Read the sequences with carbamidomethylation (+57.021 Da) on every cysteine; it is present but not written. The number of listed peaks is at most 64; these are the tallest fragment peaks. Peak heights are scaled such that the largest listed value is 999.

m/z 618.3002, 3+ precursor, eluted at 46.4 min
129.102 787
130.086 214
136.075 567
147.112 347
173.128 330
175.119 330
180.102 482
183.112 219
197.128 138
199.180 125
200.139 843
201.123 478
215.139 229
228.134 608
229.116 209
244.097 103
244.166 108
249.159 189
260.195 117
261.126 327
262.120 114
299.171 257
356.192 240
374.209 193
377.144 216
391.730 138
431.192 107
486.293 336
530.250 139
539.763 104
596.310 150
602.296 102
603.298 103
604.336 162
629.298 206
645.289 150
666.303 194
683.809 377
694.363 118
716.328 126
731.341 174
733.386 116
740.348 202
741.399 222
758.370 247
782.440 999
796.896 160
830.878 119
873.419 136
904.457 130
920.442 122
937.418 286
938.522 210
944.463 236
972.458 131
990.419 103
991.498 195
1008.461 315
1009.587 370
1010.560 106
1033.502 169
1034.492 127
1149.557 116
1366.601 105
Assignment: LM[Oxidation]LIGCGTSYHSAVATR, probability 0.90
Mods: oxidation on M2
Calculated mass: 1851.8971 Da
Share of listed intensity explained: 22%
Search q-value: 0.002
From protein: glutamine--fructose-6-phosphate transaminase (isomerizing) (100122547, A0A7M7IND0)
Protein positions: 380-396
Precursor neutral mass: 1851.879 Da
Residues whose order the peaks leave open: L1-M2, G5-C6, G7-T8, S12-T16
Labelled peaks: 136.075: imm Y; 175.119: y1; 197.128: b2-CH4SO; 261.126: b2; 374.209: b3; 604.336: y6; 683.809: y13^2+; 731.341: y14-H2O^2+; 740.348: y14^2+; 741.399: y7; 796.896: y15^2+; 904.457: y8; 991.498: y9; 1149.557: y11; 1366.601: y13

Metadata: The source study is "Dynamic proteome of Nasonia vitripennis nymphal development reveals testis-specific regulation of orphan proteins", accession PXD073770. Organism: Nasonia vitripennis. Peptides were generated by digestion with trypsin. Which instrument? Q Exactive HF.